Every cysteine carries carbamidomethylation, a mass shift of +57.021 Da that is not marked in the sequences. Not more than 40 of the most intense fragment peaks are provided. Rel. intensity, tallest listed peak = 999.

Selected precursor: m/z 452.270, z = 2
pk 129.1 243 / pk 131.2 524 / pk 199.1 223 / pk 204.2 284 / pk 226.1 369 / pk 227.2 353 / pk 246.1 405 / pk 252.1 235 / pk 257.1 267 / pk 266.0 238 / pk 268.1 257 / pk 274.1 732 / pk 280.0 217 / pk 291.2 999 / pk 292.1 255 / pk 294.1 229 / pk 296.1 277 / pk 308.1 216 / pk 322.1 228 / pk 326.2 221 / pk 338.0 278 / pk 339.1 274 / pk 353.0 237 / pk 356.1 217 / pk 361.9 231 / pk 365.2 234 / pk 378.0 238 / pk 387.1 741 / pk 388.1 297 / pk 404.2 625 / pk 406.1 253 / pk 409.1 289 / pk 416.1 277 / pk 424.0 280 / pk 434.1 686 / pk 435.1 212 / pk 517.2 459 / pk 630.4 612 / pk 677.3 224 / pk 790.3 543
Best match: ICLLISGK
Probability correct: 99%
Modified residues: only the fixed ones | Chemical formula: C40H74N10O11S | Share of listed intensity explained: 40% | Bonds covered: 6 of 7 | Precursor neutral mass: 902.525 Da
Peak identities: 129.1 [y1-H2O]; 204.2 [y2]; 246.1 [a2]; 274.1 [b2]; 291.2 [y3]; 387.1 [b3]; 404.2 [y4]; 517.2 [y5]; 630.4 [y6]; 790.3 [y7]

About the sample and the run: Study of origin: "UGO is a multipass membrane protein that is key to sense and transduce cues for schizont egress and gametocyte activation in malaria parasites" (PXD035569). Source species: Plasmodium berghei anka. Sample conditions: strain: ANKA; material: purified gametocytes; extract: co-immunoprecipitation, on-bead trypsin digest. What were the spectra measured on? Orbitrap Fusion Lumos. Expect fragment mass errors of up to 0.5 m/z.